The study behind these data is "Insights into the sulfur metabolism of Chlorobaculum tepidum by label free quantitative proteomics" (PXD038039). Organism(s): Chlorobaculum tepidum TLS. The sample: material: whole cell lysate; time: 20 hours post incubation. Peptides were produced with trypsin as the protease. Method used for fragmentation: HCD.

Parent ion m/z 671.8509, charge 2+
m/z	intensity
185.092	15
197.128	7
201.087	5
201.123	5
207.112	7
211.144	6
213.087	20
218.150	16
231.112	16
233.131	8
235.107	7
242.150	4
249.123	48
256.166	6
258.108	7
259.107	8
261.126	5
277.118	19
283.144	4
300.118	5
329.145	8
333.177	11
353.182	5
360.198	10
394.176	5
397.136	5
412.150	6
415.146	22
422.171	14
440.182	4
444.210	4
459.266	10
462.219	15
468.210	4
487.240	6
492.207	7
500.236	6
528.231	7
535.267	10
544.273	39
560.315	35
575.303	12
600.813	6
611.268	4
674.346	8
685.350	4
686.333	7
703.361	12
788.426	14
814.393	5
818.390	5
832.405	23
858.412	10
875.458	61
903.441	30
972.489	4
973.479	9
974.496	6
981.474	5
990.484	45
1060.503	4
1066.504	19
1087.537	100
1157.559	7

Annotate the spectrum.
360.20 is y3 +NAR, 459.27 is y4 +V, 560.32 is y5 +T, 788.43 is y7 +DI, 875.46 is y8 +S, 990.48 is y9 +D, 1087.54 is y10 +P, 544.27 is y10^2, 600.81 is y11^2 +L, 256.17 is b3 +AAL, 535.27 is y10-H2O^2, 185.09 is PD-CO internal, 201.12 is TV internal, 211.14 is LP internal, 213.09 is PD internal, 300.12 is PDS internal, 415.15 is PDSD internal, 528.23 is PDSDI internal

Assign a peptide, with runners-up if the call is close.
{"AALPDSDITVNAR": "very high, 99%"}

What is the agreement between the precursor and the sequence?
The m/z should be 671.8517 in theory, so the error is -1.2 ppm.

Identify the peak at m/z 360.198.
You are looking at y3 at m/z 360.198, which corresponds to the last 3 residues (NAR), charge 1+.